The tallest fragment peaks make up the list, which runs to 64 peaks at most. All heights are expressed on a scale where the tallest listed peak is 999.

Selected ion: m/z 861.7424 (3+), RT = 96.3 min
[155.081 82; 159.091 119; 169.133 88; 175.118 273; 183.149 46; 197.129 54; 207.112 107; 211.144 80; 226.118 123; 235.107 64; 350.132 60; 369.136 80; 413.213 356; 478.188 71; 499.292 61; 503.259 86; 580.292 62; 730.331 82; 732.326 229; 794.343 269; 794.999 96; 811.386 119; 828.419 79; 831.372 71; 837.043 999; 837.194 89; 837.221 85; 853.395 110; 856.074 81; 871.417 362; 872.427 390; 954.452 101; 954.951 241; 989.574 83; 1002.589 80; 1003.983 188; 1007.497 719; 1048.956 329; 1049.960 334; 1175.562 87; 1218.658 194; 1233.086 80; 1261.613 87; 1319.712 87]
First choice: AYDQVVHDVATQNLPVTFC[+57.0215]IDR, carrying a sodium ion in place of a proton (+21.982 Da) at an undetermined site
Conf.: 40%
Observed mass: 2582.205 Da
Peak labels:
175.12 y1
207.11 a2
235.11 b2
350.13 b3
478.19 b4
732.33 b13++
794.34 y6-NH3
811.39 y6
856.07 parent-NH3+++
954.45 y16++
1003.98 y17++
1007.50 y8

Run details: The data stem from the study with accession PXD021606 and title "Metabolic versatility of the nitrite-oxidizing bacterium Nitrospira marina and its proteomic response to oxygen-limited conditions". Origin (species): Nitrospira marina Nb-295. The protein sample was treated with trypsin for digestion. Instrument | Q Exactive.